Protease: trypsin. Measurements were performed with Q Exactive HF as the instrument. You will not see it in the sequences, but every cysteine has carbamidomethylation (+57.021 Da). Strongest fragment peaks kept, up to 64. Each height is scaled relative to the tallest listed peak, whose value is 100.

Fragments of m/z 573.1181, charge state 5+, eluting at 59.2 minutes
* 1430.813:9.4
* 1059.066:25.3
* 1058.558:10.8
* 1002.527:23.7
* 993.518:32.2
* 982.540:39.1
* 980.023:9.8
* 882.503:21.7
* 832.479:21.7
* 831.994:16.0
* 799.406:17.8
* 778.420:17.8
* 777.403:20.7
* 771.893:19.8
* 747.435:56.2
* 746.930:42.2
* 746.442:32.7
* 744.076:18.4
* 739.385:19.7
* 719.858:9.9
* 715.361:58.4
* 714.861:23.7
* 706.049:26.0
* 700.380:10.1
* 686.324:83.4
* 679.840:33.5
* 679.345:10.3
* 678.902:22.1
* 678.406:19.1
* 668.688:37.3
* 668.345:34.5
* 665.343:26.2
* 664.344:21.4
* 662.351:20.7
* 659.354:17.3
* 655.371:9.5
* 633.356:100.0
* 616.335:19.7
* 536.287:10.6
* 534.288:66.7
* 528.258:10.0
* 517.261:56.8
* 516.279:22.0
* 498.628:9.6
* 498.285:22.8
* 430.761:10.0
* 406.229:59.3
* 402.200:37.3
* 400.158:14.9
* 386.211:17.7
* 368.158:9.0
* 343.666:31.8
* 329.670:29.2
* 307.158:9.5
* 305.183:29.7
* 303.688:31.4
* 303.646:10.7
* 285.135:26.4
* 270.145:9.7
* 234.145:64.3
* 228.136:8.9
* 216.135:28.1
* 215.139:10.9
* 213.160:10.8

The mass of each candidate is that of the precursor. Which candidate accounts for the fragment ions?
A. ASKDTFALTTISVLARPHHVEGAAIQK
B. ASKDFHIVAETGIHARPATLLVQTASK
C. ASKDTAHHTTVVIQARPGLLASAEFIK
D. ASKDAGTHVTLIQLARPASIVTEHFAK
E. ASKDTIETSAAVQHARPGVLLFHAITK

Best fit: B
b and y ions matched: 1 for A, 20 for B, 1 for C, 2 for D and 2 for E.

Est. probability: 0.99
Peak labels:
633.356: y6
686.324: b6
534.288: y5
234.145: y2
406.229: y4
517.261: y5-NH3
747.435: y14^2+i
746.930: y14^2
982.540: y19^2
402.200: b4
668.345: b19^3
746.442: y7
993.518: b19-NH3^2
343.666: b6^2
305.183: y3
216.135: y2-H2O
285.135: int. FH
706.049: b20^3
1059.066: b20^2+i
498.285: y14^3
678.902: y13^2+i
516.279: y5-H2O
882.503: y17^2
616.335: y6-NH3
678.406: y13^2
799.406: b7
831.994: y16^2
215.139: int. TL
1058.558: b20^2
213.160: int. IV
528.258: int. KDFH
270.145: b3-NH3
655.371: y19^3
228.136: int. VQ